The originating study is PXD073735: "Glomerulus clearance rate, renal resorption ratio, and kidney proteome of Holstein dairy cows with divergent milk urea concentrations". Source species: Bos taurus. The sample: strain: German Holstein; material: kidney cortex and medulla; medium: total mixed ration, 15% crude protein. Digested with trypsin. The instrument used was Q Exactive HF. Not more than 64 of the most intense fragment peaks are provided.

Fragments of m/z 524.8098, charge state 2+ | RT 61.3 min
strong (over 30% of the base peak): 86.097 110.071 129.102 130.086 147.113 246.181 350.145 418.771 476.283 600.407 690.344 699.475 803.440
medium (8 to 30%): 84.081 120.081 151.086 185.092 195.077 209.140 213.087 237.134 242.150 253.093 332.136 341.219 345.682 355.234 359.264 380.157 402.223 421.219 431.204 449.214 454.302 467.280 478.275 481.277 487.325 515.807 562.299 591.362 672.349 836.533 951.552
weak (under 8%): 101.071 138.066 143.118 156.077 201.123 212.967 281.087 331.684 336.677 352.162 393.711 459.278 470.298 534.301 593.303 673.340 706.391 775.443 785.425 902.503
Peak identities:
- 84.081: immonium K-NH3
- 86.097: immonium L/I
- 101.071: immonium Q
- 110.071: immonium H
- 129.102: y1-H2O
- 130.086: y1-NH3
- 147.113: y1
- 185.092: a2
- 195.077: b2-H2O
- 209.140: HV-CO internal
- 213.087: b2
- 237.134: HV internal
- 242.150: LQ internal
- 246.181: y2
- 253.093: DH internal
- 332.136: b3-H2O
- 336.677: b6-H2O^2+
- 341.219: VLQ internal
- 345.682: b6^2+
- 350.145: b3
- 352.162: DHV internal
- 355.234: LQL internal
- 359.264: y3
- 393.711: b7-NH3^2+
- 402.223: b7^2+
- 418.771: y7^2+
- 421.219: a4
- 431.204: b4-H2O
- 449.214: b4
- 454.302: VLQL internal
- 467.280: y8-H2O^2+
- 470.298: y4-NH3
- 476.283: y8^2+
- 478.275: HVLQ internal
- 487.325: y4
- 515.807: prec-H2O^2+
- 534.301: a5
- 562.299: b5
- 600.407: y5
- 672.349: b6-H2O
- 699.475: y6
- 775.443: a7
- 785.425: b7-H2O
- 803.440: b7
- 836.533: y7
- 902.503: b8
- 951.552: y8
Peptide: PDHVLQLVK
ID confidence: confident
Alternatives: none close
Monoisotopic mass: 1047.6077 Da | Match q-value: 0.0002 | From protein: Dipeptidase 1 (DPEP1, Q3SZM7) | Protein positions: 249-257 | Order taken from the database: none